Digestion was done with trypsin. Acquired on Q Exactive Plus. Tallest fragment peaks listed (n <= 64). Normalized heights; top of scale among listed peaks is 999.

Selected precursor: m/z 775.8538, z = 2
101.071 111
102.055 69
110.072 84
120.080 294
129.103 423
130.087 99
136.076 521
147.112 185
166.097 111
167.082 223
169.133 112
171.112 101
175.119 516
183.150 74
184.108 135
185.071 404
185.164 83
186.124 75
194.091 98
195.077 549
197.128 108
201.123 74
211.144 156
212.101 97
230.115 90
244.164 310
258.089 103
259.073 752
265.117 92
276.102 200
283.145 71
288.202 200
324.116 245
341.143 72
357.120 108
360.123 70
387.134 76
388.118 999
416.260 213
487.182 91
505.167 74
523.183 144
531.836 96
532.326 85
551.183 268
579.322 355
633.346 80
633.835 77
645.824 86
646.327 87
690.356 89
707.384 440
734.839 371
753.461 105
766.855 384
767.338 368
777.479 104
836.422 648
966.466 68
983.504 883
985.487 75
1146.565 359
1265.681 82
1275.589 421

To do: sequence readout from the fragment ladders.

The precursor m/z of 775.8538 at charge 2+ translates to a neutral mass of 1549.693 Da.

For the y series, read from the C-terminus and start from water plus a proton (19.018):
y1 175.119: +156.101 = R
y2 288.202: +113.083 = L/I
y3 416.260: +128.058 = Q
y4 579.322: +163.062 = Y
y5 707.384: +128.062 = Q
y6 836.422: +129.038 = E
y7 983.504: +147.082 = F
y8 1146.565: +163.061 = Y
y9 1275.589: +129.024 = E
The last y ion falls 275.11 short of MH+, which corresponds to a gap (could be F + Q, or K + M(+15.99), or M(+15.99) + Q, in either order)

Result: <275.11>EYFEQYQLR, incomplete where a mass is shown. Mass does not tell L from I, so L stands for either.

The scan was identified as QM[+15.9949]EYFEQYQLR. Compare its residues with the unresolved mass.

275.11 Da is QM[+15.9949], whose residues add up to 275.094.
Total: 1549.687 Da calculated, 1549.693 Da from the precursor.

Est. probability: 0.99
Marked peaks:
a1 101.07
immonium E 102.06
immonium F 120.08
immonium Y 136.08
y1 175.12
b2-CH4SO 212.10
b2-H2O 258.09
b2-NH3 259.07
b2 276.10
y2 288.20
b3-CH4SO 341.14
b3-H2O 387.13
b3-NH3 388.12
y3 416.26
b4-NH3 551.18
y4 579.32
y5-NH3 690.36
y5 707.38
parent-H2O(2+) 766.86
parent-NH3(2+) 767.34
y6 836.42
y7-NH3 966.47
y7 983.50
y8 1146.57
y9 1275.59